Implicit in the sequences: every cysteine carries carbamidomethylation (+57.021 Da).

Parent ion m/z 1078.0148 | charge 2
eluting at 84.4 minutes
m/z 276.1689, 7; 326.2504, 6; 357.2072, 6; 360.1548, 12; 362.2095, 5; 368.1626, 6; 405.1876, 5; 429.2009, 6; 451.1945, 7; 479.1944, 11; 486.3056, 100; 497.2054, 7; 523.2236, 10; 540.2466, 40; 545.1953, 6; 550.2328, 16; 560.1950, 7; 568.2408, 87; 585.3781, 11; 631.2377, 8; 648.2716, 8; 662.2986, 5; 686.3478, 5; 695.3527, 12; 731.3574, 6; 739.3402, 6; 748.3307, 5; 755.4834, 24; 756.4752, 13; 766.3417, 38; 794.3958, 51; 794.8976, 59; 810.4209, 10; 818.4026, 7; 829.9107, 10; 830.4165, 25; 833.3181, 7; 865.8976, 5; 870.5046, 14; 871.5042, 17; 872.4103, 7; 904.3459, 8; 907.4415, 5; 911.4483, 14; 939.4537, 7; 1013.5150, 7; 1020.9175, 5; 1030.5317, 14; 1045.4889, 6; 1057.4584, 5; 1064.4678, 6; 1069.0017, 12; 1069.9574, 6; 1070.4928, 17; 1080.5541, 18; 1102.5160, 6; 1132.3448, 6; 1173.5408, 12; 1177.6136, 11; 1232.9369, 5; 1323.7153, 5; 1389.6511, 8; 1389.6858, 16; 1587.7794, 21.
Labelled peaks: y2 (276.1689); y4 (486.3056); y5 (585.3781); y7 (755.4834); y8 (870.5046); y9 (1030.5317); y10 (1177.6136); y12 (1389.6858); y12++ (695.3527); y14 (1587.7794); y14++ (794.3958); y15++ (829.9107); y16++ (911.4483); b4 (497.2054); b5 (568.2408); b7 (766.3417); y9-NH3 (1013.5150); y12-H2O++ (686.3478); b4-H2O (479.1944); b5-H2O (550.2328); b7-H2O (748.3307); a5 (540.2466); precursor-H2O++ (1069.0017); PDF internal (360.1548); GFY internal (368.1626); y14++ M+1 (794.8976)
Peptide call: EGFYAPTPDFCN(deam)GIVPLTR
Est. probability: 95%
Mods: deamidation on N12 | Error: +2.7 ppm | Matched intensity: 66% | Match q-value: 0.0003 | Stretches of unproven order: E1-F3, P6-T7, P8-D9, G13-I14, P16-L17, T18-R19

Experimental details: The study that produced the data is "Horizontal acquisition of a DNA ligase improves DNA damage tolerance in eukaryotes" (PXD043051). The sample was taken from Adineta vaga. Sample details: material: whole animal soluble protein extract. Enzyme: trypsin. MS instrument: timsTOF Pro.